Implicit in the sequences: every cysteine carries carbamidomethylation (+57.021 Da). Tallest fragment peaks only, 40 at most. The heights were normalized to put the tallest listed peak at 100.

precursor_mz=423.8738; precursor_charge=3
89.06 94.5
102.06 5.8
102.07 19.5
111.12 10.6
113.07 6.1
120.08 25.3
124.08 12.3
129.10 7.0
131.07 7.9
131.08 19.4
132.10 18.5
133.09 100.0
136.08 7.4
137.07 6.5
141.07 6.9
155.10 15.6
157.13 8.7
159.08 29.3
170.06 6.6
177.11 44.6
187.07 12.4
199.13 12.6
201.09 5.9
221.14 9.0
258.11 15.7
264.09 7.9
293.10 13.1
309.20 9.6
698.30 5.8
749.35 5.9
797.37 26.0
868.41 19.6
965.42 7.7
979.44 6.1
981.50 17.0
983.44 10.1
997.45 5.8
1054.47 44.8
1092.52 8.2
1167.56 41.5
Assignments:
* 979.44 = b8
* 129.10 = y1-H2O
* 102.06 = imm(E)
* 136.08 = imm(Y)
Ranked matches:
  MVEVDIYESGK 60%

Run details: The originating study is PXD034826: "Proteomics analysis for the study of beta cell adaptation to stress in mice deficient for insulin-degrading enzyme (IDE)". Sample source (organism): Mus musculus. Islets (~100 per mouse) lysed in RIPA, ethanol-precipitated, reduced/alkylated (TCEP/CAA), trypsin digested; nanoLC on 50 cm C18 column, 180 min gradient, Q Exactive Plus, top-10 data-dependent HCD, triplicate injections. The sample: strain: NOD; material: pancreatic islets. Protein cleavage by trypsin. Fragment peaks have been charge-reduced to 1+ wherever their charge could be determined.